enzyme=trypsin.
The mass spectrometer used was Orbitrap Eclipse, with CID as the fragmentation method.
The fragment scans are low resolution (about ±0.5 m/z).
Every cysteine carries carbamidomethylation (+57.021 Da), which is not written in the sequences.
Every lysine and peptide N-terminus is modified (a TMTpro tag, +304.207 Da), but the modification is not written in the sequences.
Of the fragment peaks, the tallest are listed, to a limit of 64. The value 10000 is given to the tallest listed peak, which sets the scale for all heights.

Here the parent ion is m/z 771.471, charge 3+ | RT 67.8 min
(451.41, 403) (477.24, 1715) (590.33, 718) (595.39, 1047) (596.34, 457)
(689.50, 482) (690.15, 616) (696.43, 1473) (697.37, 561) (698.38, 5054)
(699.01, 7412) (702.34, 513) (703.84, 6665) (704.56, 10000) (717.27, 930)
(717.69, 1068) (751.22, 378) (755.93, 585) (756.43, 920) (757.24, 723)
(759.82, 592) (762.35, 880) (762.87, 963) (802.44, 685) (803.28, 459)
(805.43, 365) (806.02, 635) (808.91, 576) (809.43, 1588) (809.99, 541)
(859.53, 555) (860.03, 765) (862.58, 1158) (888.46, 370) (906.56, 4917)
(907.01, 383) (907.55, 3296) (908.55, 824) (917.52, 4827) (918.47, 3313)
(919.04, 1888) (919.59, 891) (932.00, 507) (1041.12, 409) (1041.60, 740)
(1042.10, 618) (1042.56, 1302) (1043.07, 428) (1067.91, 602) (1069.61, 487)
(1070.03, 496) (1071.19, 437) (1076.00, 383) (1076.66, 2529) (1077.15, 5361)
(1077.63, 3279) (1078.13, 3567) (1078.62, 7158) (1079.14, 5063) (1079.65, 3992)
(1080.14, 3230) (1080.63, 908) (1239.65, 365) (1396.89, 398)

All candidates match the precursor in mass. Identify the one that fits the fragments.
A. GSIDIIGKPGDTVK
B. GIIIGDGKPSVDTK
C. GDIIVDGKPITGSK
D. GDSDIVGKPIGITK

C.

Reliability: 99%
Fragment matches: 451.41 is y1, 477.24 is b2, 590.33 is b3, 595.39 is y3, 596.34 is y3 M+1, 689.50 is y8-H2O 2+, 696.43 is y4, 697.37 is y4 M+1, 698.38 is y8 2+, 703.84 is b8 2+, 756.43 is y9 2+, 802.44 is b5, 803.28 is b5 M+1, 805.43 is y10 2+, 808.91 is b10 2+, 809.43 is y5, 859.53 is b11 2+, 906.56 is y6, 917.52 is b6, 918.47 is b6 M+1, 919.04 is y12 2+